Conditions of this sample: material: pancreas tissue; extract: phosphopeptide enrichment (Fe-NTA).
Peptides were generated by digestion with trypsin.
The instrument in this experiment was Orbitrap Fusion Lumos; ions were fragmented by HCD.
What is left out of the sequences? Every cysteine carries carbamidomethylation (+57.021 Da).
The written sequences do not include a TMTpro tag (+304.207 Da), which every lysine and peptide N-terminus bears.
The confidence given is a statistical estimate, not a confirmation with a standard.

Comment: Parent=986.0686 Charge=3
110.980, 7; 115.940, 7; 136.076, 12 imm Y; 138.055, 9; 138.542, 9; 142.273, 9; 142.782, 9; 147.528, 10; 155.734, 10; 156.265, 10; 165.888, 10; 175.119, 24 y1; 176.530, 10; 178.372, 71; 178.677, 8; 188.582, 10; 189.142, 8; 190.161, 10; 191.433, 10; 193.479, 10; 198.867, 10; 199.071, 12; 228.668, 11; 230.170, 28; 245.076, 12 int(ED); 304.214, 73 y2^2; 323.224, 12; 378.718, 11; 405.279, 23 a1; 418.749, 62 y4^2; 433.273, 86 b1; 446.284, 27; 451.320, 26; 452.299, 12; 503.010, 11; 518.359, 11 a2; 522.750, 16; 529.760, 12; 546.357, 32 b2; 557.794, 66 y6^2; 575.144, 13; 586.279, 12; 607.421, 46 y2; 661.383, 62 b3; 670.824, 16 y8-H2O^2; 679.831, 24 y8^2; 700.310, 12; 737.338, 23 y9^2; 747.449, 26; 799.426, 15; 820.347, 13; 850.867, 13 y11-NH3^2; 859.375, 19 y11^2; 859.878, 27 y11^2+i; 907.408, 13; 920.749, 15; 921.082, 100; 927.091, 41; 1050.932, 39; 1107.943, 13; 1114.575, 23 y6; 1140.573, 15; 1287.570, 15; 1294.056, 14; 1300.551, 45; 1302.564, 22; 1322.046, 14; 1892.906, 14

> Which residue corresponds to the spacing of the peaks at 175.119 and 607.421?
Delta = 432.302; match: lysine (K) with a TMTpro tag (residue mass 432.302).

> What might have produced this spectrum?
QIDS(ph)S(ph)EDEDDEDYDNDKR (99%)